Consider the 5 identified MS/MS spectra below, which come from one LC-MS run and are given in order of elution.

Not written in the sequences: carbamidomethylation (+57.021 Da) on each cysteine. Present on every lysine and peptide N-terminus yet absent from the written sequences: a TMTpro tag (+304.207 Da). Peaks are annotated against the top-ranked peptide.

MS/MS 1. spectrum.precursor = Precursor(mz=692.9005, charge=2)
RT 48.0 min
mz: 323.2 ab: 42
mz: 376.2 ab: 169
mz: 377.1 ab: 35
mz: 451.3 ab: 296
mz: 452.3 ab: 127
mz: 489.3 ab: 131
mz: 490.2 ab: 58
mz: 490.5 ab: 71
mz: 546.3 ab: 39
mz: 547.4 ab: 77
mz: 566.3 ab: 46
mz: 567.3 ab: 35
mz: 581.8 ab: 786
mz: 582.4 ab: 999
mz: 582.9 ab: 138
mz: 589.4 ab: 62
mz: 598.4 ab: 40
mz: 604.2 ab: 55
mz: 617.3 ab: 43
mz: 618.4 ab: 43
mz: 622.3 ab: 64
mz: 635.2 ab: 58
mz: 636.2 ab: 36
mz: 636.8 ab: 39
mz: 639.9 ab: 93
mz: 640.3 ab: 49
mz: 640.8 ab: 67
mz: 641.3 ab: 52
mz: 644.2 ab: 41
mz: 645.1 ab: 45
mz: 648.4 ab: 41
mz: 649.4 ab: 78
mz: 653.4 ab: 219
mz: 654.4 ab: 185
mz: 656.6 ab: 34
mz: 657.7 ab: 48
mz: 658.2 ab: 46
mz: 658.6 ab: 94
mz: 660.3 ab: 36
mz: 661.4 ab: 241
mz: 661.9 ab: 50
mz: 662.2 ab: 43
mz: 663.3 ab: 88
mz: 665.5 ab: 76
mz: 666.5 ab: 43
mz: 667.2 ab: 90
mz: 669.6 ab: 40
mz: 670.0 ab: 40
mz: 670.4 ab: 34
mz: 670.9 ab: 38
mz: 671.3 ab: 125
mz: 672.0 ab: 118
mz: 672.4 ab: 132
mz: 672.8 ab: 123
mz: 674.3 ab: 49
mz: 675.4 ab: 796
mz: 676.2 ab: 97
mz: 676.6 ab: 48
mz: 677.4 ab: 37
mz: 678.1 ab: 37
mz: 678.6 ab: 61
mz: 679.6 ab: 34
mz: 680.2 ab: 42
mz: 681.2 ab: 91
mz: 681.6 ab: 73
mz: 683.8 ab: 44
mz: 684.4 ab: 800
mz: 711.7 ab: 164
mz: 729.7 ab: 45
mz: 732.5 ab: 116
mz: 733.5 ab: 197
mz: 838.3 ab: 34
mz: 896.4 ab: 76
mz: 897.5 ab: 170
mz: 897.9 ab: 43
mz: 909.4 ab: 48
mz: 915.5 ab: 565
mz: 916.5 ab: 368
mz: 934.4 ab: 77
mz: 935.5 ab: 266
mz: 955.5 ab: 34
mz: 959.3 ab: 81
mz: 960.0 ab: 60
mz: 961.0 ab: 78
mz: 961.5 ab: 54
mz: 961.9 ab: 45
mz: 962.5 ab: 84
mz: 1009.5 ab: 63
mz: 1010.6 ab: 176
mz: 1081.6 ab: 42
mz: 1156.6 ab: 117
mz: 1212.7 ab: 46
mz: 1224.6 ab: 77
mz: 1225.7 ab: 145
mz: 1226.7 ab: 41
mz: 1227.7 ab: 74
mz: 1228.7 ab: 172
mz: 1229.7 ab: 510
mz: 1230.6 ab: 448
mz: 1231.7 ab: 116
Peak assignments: {"y1 +K": 451.3, "y2 +D": 566.3, "y3 +S": 653.4, "y6 +GAD": 896.4, "y7 +I": 1009.5, "b1 +A": 376.2, "b2 +I": 489.3, "b3 +G": 546.3, "b4 +A": 617.3, "b5 +D": 732.5, "b7 +SD": 934.4, "b1 13C": 377.1, "b2 13C": 490.2}
Rank 1: AIGADSDK, probability 99%
Precursor error: +0.7 ppm; Bond coverage: 7 of 7

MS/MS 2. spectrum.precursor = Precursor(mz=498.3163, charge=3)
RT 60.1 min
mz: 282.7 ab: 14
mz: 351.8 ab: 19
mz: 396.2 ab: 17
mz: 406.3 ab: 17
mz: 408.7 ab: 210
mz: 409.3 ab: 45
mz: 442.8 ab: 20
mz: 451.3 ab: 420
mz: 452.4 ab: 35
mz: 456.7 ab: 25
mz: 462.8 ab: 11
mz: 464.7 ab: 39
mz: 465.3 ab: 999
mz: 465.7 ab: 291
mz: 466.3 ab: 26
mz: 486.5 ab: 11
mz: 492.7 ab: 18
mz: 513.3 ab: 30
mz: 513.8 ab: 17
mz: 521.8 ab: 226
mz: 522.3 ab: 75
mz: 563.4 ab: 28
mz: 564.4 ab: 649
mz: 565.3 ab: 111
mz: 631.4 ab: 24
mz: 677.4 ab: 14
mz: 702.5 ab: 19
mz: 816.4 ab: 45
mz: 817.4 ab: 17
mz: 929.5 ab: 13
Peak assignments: {"y1 +K": 451.3, "y2 +I": 564.4, "b1 +T": 406.3, "b3 +PQ": 631.4, "b4 +A": 702.5, "b5 +N": 816.4, "b5++": 408.7, "b6 +I": 929.5, "b6++": 465.3, "b7++ +I": 521.8, "y1 13C": 452.4, "y2 13C": 565.3, "b5 13C": 817.4}
Rank 1: TPQANIIK, probability 99%
Precursor error: +0.0 ppm; Bond coverage: 6 of 7

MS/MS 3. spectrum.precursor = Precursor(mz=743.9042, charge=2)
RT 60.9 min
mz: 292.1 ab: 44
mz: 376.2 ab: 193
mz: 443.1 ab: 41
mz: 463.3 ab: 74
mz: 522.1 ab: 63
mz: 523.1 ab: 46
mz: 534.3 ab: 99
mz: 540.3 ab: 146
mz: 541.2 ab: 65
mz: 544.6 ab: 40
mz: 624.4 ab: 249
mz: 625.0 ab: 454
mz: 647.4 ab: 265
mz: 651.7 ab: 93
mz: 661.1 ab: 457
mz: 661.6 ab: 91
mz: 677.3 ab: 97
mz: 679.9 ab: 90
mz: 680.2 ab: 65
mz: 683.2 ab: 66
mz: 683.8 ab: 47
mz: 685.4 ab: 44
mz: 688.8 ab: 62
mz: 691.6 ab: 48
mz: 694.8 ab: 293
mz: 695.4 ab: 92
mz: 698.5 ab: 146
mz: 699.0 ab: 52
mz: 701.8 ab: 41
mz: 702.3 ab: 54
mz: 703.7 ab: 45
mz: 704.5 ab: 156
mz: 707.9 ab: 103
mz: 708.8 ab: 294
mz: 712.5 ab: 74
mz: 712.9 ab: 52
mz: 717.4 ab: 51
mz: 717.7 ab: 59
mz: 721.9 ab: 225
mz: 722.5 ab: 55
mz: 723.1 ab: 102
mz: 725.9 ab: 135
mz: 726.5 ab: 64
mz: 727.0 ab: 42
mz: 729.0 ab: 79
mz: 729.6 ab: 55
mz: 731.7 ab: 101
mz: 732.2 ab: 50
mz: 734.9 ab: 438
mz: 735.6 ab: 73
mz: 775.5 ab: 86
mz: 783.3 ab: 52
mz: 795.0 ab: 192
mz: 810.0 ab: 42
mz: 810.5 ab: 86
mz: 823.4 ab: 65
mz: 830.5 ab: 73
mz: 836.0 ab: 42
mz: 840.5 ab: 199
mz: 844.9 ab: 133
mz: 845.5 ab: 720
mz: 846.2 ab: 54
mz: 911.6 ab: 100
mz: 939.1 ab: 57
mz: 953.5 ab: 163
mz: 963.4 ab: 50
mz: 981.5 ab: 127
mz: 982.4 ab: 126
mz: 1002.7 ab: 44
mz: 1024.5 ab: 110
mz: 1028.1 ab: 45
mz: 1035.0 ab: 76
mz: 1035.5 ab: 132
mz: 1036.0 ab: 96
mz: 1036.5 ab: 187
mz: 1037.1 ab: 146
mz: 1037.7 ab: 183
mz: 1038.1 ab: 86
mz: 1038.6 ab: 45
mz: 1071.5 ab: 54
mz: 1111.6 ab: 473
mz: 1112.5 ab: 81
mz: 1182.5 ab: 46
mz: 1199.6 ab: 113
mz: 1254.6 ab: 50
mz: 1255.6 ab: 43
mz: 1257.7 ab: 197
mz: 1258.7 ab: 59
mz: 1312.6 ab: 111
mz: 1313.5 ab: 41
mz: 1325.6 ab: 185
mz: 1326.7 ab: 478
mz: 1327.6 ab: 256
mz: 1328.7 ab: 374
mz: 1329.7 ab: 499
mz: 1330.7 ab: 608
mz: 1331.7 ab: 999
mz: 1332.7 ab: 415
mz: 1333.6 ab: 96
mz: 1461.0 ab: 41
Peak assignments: {"y5": 677.3, "y6 +Y": 840.5, "y7 +L": 953.5, "y8 +A": 1024.5, "y9 +S": 1111.6, "b1 +A": 376.2, "b2 +S": 463.3, "b3 +A": 534.3, "b4 +L": 647.4, "b5 +Y": 810.5, "b6 +T": 911.6, "b7 +C": 1071.5, "b8 +Q": 1199.6, "b9 +L": 1312.6, "y6-NH3": 823.4, "precursor-H2O++": 734.9, "y9 13C": 1112.5, "b9 13C": 1313.5}
Rank 1: ASALYTCQLR, probability 90%
Precursor error: +0.3 ppm; Bond coverage: 9 of 9

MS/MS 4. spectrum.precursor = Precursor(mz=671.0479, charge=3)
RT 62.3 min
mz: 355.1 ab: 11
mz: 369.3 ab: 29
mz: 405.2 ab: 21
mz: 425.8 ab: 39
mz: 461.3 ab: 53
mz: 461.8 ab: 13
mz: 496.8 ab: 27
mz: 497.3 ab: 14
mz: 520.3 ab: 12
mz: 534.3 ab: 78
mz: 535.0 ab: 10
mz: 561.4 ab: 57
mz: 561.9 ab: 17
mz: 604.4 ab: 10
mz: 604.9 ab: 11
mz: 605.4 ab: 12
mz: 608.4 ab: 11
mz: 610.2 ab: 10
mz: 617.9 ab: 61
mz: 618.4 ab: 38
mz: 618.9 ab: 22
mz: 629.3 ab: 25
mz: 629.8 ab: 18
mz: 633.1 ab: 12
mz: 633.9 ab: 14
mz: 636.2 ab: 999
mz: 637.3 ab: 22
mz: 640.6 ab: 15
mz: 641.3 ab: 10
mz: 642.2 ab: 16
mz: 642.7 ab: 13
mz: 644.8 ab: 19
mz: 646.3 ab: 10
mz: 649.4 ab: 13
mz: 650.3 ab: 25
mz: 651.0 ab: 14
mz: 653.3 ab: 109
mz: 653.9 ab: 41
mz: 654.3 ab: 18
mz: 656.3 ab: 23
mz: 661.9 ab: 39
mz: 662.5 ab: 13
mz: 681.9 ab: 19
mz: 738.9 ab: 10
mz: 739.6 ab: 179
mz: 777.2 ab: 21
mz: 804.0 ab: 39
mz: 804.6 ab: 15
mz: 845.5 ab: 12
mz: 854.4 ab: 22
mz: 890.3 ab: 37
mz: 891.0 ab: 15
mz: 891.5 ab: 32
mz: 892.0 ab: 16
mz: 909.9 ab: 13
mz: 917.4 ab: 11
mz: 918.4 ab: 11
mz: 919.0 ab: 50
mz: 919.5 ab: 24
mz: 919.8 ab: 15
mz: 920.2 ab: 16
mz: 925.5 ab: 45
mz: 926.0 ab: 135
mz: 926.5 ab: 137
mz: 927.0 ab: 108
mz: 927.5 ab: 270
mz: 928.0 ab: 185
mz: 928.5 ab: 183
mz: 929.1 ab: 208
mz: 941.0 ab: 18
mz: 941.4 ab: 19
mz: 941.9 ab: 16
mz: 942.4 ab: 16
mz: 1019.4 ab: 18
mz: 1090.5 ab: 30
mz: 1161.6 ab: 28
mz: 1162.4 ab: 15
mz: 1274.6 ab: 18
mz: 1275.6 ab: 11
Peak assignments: {"y3 +TER": 405.2, "y4 +E": 534.3, "y6 +QD": 777.2, "y7 +I": 890.3, "y9 +AE": 1090.5, "y10 +A": 1161.6, "b1++ +K": 369.3, "b2++ +I": 425.8, "b3++ +A": 461.3, "b4++ +A": 496.8, "b5++ +E": 561.4, "b6++ +I": 617.9, "b8++ +QD": 739.6, "b9++ +E": 804.0, "b10++ +T": 854.4, "b11++ +E": 919.0, "y10 13C": 1162.4}
Rank 1: KIAAEIQDETER, probability 99%
Precursor error: -1.2 ppm; Bond coverage: 10 of 11

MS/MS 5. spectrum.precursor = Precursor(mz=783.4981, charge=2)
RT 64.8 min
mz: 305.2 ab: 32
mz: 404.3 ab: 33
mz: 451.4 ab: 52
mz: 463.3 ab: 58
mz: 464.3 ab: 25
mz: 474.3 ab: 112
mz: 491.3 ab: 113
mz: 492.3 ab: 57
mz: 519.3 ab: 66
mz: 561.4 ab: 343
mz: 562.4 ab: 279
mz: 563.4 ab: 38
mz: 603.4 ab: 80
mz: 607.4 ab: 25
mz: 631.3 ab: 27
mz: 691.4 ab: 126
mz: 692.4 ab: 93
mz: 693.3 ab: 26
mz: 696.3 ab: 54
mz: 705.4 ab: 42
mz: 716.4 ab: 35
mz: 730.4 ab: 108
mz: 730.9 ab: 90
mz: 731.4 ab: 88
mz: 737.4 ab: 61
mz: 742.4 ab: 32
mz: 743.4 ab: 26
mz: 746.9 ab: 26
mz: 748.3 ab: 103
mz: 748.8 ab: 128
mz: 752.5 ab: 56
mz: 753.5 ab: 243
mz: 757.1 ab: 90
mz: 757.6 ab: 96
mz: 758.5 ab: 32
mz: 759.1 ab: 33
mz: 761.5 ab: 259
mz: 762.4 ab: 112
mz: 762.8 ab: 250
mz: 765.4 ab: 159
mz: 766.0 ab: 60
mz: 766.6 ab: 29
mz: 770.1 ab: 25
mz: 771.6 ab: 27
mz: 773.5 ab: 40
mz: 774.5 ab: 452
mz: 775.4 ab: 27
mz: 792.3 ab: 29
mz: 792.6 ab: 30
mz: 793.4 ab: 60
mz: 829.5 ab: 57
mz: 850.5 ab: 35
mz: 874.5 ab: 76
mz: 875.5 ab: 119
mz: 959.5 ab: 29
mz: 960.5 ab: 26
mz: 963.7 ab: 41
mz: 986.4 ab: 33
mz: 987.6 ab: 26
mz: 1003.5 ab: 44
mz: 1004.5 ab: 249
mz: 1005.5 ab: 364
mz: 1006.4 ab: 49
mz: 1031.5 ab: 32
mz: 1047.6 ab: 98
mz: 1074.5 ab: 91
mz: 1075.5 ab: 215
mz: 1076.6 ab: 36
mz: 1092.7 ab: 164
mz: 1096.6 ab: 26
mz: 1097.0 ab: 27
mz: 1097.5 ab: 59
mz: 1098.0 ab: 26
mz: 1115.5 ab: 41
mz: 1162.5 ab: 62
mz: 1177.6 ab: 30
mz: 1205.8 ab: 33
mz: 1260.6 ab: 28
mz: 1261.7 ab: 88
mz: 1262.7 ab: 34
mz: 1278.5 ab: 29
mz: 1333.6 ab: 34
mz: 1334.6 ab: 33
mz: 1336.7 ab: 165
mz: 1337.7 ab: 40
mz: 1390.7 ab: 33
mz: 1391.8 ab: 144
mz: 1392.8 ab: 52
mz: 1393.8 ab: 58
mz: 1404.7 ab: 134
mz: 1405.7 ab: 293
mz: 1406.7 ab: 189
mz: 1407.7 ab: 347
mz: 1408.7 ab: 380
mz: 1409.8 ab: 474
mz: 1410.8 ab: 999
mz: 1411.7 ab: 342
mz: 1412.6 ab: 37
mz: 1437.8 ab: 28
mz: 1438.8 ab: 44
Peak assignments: {"y4": 474.3, "y6 +IE": 716.4, "y7 +L": 829.5, "b1 +K": 737.4, "b2 +L": 850.5, "b3 +I": 963.7, "b4 +E": 1092.7, "b5 +I": 1205.8, "b7 +GE": 1391.8, "precursor-H2O++": 774.5, "b7 13C": 1392.8}
Rank 1: KLIEIGER, probability 90%
Precursor error: +1.2 ppm; Bond coverage: 6 of 7

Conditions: The analysed material came from Streptomyces formicae. The study examines how the formicamycin biosynthetic gene cluster in Streptomyces formicae is regulated by its pathway-specific regulators, including the redox-sensitive MarR-family repressor ForJ. Whole-cell proteomics compared wild type with a forJ deletion mutant grown on solid medium, using TMT16plex multiplexing with high-pH reversed-phase fractionation. Digestion: trypsin. These are CID spectra acquired on Orbitrap Eclipse. Fragment m/z values are accurate only to about 0.5.